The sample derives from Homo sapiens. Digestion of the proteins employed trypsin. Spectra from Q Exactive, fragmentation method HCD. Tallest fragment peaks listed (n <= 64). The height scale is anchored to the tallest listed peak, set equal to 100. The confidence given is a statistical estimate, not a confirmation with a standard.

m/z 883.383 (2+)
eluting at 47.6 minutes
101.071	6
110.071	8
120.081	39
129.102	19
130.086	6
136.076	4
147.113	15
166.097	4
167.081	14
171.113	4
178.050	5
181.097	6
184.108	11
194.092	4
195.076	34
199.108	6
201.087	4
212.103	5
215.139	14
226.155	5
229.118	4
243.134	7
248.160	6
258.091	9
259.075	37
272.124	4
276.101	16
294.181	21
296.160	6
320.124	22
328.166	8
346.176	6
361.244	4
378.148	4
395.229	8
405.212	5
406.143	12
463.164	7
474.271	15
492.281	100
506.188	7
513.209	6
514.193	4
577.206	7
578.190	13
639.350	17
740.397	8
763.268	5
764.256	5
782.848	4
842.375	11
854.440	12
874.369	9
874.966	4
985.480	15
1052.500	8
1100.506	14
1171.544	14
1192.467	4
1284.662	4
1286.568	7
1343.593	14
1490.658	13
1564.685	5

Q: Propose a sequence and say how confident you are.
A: QM(ox)FGN(deam)ADMNTFPTFK
Confidence in the match: almost certain, 99%

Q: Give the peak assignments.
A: 101.071 a(1) | 120.081 imm(F) | 129.102 y(1)-H2O | 130.086 y(1)-NH3 | 147.113 y(1) | 171.113 internal PT-CO | 181.097 internal PT-H2O | 199.108 internal PT | 212.103 b(2)-CH4SO | 258.091 b(2)-H2O | 259.075 b(2)-NH3 | 276.101 b(2) | 294.181 y(2) | 320.124 internal FGN(deam) | 328.166 internal TFP-H2O | 346.176 internal TFP | 395.229 y(3) | 406.143 b(3)-NH3 | 463.164 b(4)-NH3 | 474.271 y(4)-H2O | 492.281 y(4) | 577.206 b(5)-H2O | 578.190 b(5)-NH3 | 639.350 y(5) | 740.397 y(6) | 763.268 b(7)-H2O | 764.256 b(7)-NH3 | 854.440 y(7) | 874.369 precursor-H2O^2+ | 985.480 y(8) | 1100.506 y(9) | 1171.544 y(10) | 1286.568 y(11) | 1343.593 y(12) | 1490.658 y(13)

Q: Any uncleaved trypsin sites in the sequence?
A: Zero missed sites.